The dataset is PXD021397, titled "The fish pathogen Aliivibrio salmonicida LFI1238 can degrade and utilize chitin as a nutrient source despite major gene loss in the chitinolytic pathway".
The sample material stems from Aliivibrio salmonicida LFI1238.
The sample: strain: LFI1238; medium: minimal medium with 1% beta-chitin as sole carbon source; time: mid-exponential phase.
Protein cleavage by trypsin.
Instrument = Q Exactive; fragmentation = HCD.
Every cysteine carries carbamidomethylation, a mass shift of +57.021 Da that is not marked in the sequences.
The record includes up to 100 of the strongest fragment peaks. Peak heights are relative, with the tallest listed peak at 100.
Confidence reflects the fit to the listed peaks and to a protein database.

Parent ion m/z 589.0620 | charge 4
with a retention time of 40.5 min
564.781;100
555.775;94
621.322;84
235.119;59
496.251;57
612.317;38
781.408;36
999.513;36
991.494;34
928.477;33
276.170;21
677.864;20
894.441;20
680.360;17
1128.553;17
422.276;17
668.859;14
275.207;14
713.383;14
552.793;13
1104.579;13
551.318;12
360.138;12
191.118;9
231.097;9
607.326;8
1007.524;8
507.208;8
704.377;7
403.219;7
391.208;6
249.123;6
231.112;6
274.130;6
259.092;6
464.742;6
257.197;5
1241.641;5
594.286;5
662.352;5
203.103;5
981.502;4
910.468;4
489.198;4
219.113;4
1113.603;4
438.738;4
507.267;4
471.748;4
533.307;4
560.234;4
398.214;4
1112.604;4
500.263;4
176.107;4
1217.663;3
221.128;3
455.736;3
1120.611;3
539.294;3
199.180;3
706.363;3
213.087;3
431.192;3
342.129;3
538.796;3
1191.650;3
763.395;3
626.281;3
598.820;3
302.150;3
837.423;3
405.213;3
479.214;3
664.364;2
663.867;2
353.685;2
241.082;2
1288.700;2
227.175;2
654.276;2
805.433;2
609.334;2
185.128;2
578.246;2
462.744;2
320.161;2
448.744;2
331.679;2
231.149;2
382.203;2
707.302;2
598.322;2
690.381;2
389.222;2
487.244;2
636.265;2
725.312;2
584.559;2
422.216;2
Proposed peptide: HPGSRPPNVADIIAFTEEFKK - firm
Mods: none | Molecular formula: C107H165N29O31 | Error: -1.6 ppm | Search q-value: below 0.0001 | Observed mass: 2352.219 Da | Order not shown by the fragments: H1-P2, G3-N8
Peaks accounted for:
275.207 y2
422.276 y3
551.318 y4
680.360 y5
781.408 y6
391.208 y6²⁺
928.477 y7
464.742 y7²⁺
999.513 y8
500.263 y8²⁺
1112.604 y9
235.119 b2
422.216 b8²⁺
471.748 b9²⁺
507.267 b10²⁺
1128.553 b11
564.781 b11²⁺
1241.641 b12
621.322 b12²⁺
677.864 b13²⁺
713.383 b14²⁺
257.197 y2-H2O
533.307 y4-H2O
662.352 y5-H2O
331.679 y5-H2O²⁺
763.395 y6-H2O
382.203 y6-H2O²⁺
910.468 y7-H2O
455.736 y7-H2O²⁺
981.502 y8-H2O
274.130 b3-H2O
462.744 b9-H2O²⁺
555.775 b11-H2O²⁺
612.317 b12-H2O²⁺
668.859 b13-H2O²⁺
704.377 b14-H2O²⁺
584.559 precursor-H2O⁴⁺
185.128 int IA
191.118 int AF-CO
199.180 int II-CO
203.103 int TE-CO
213.087 int TE-H2O
219.113 int AF
221.128 int FT-CO
227.175 int II
231.097 int TE
231.112 int FT-H2O
241.082 int EE-H2O
249.123 int FT
259.092 int EE
276.170 int FK
302.150 int AFT-H2O
320.161 int AFT
342.129 int TEE-H2O
360.138 int TEE
398.214 int PGSR
405.213 int EFK
507.208 int FTEE
594.286 int PPNVAD
1113.603 y9 isotope